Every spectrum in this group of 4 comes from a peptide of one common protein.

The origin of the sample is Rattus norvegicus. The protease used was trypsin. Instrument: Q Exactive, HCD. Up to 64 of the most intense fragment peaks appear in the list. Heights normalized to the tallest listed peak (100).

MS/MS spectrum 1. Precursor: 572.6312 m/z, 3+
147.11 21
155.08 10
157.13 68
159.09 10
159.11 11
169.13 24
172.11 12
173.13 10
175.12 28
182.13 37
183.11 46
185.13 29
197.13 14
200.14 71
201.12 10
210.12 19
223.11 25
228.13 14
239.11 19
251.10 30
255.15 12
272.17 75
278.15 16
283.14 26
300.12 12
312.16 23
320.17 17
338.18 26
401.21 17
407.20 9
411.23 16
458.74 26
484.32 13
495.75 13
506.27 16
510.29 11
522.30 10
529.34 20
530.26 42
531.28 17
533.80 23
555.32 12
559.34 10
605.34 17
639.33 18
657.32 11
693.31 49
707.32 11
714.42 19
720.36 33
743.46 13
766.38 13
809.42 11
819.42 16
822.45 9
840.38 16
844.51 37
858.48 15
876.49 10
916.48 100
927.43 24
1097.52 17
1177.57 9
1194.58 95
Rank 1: ALVTHPGISFYEEPR - very high
Fragment assignments:
a2+: 157.13
y1+: 175.12
b2+: 185.13
y2-NH3+: 255.15
y2+: 272.17
internal VTH-H2O: 320.17
internal VTH: 338.18
y3+: 401.21
b5+: 522.30
y4+: 530.26
y11-H2O++: 657.32
y5+: 693.31
y13++: 766.38
y6+: 840.38
b9-H2O+: 858.48
b9+: 876.49
y7+: 927.43
y9+: 1097.52
y10+: 1194.58

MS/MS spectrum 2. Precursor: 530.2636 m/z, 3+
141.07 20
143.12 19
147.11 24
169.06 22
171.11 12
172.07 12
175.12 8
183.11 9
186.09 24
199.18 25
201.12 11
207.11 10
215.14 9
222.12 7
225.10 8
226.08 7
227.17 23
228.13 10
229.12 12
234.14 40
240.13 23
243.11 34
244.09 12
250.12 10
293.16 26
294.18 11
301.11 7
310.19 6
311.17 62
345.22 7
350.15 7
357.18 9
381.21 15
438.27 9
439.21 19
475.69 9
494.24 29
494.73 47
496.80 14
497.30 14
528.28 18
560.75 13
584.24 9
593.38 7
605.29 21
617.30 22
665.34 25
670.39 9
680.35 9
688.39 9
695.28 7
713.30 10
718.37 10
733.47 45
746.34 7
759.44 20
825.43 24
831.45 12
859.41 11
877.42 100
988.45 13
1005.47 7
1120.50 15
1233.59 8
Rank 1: ANGILDQPDHFSFK - very high
Fragment assignments:
internal GI-CO: 143.12
y1+: 147.11
b2-NH3+: 169.06
internal GI: 171.11
internal NG: 172.07
b2+: 186.09
internal IL-CO: 199.18
internal LD-CO: 201.12
b3-H2O+: 225.10
b3-NH3+: 226.08
internal IL: 227.17
internal LD: 229.12
b3+: 243.11
internal DQ: 244.09
y2+: 294.18
internal PDH: 350.15
internal LDQ: 357.18
y3+: 381.21
y7++: 439.21
y8-H2O++: 494.24
y8-NH3++: 494.73
y4+: 528.28
y9++: 560.75
internal PDHFS: 584.24
y10++: 617.30
y5+: 665.34
y7-H2O+: 859.41
y7+: 877.42
y8-NH3+: 988.45
y8+: 1005.47
y9+: 1120.50
y10+: 1233.59

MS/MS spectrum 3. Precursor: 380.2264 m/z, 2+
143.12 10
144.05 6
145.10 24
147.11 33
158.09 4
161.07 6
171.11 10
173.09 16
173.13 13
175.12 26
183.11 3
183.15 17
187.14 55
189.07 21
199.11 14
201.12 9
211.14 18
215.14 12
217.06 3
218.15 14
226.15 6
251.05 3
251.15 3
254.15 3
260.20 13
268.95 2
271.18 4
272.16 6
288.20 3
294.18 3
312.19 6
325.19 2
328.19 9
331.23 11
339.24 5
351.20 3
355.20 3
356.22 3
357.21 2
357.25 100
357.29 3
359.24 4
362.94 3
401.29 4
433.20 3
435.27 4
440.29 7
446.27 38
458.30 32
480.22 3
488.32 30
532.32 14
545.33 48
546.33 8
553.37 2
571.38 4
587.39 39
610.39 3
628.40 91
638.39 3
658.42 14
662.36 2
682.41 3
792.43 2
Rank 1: MGITPLK - very high
Fragment assignments:
y1+: 147.11
a2+: 161.07
b2+: 189.07
internal GIT-H2O: 254.15
y2+: 260.20
internal GIT: 272.16
internal ITP-H2O: 294.18
internal ITP: 312.19
y3-H2O+: 339.24
y3+: 357.25
y4-H2O+: 440.29
y4+: 458.30
y5-H2O+: 553.37
y5+: 571.38
y6-H2O+: 610.39
y6+: 628.40

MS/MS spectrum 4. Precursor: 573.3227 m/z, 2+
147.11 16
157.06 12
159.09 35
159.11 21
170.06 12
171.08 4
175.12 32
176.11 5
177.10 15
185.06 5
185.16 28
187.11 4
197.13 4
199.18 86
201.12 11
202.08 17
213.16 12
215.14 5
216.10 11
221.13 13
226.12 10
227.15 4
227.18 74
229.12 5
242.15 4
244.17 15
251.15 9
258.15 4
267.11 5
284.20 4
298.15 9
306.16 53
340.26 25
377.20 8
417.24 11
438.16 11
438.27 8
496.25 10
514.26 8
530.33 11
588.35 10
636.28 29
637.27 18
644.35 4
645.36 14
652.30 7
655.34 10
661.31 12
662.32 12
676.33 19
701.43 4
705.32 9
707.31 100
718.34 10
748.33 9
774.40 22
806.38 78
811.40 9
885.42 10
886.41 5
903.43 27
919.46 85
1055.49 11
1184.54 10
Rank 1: LIIVASQDMR - very high
Fragment assignments:
y1+: 175.12
internal IV-CO: 185.16
a2+: 199.18
internal IV: 213.16
internal SQ: 216.10
b2+: 227.18
internal VAS: 258.15
internal IVA: 284.20
y2+: 306.16
b3+: 340.26
y5+: 636.28
y6+: 707.31
y7+: 806.38
y8+: 919.46

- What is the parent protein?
  General transcription factor 3C polypeptide 1 (Gtf3c1, Q63505).